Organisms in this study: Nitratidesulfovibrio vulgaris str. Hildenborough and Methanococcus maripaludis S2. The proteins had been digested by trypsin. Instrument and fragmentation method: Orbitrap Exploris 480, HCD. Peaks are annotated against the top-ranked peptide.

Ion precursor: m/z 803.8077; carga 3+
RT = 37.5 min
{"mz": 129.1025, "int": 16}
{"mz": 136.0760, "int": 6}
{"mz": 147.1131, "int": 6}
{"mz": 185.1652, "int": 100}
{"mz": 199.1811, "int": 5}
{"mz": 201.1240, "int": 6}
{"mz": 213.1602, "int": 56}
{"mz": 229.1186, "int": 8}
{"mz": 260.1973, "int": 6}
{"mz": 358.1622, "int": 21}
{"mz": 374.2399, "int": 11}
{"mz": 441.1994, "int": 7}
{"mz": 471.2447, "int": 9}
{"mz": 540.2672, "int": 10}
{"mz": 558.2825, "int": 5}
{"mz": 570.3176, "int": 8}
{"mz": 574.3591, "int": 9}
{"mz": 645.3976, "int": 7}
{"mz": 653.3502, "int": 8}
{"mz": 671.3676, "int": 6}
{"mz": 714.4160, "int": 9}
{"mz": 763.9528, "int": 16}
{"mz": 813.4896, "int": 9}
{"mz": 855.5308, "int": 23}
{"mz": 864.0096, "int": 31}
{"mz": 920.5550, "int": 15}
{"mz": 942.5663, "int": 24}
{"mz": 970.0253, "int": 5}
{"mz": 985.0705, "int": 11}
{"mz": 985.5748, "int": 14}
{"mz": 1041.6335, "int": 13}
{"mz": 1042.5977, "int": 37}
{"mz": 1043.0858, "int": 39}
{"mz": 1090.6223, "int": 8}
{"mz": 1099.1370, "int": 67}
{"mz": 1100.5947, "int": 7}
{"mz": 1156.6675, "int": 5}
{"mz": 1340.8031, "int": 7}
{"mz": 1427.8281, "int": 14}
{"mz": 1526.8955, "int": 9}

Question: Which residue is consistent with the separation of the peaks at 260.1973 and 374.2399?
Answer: A gap of 114.0426 fits asparagine (N), residue mass 114.0429.

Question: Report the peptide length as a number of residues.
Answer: 23 residues long.

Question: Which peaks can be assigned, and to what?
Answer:
185.17  a2
1099.14  y21 2+
213.16  b2
1042.60  y20 2+
864.01  y17 2+
942.57  y9
855.53  y8
358.16  internal-LDE
129.10  y1-H2O
763.95  y15 2+
920.56  y18 2+
985.57  y19 2+ 13C
1427.83  y14
1041.63  y10
374.24  y3
985.07  y19 2+
471.24  internal-ILDE
574.36  y5
1526.90  y15
714.42  y14 2+
813.49  y16 2+
1090.62  y21-NH3 2+
570.32  b5
229.12  internal-LD
645.40  y6
1340.80  y13
147.11  y1
260.20  y2
201.12  internal-TV

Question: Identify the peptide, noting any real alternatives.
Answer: VILDEITVVSGNKVSPLASINLK 99%

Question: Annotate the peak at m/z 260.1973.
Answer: m/z 260.1973: y2, the last 2 residues (LK), charge 1+.

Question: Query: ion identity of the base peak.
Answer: The signal at m/z 185.1652 corresponds to a2, namely the first 2 residues (VI), charge 1+, minus CO.

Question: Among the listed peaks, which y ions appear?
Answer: y1, y2, y3, y5, y6, y8, y9, y10, y13, y14, y15, y16, y17, y18, y19, y20 and y21.

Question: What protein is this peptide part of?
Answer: Putative (R)-citramalate synthase CimA (cimA, Q6LYH3, Methanococcus maripaludis), residues 376 to 398.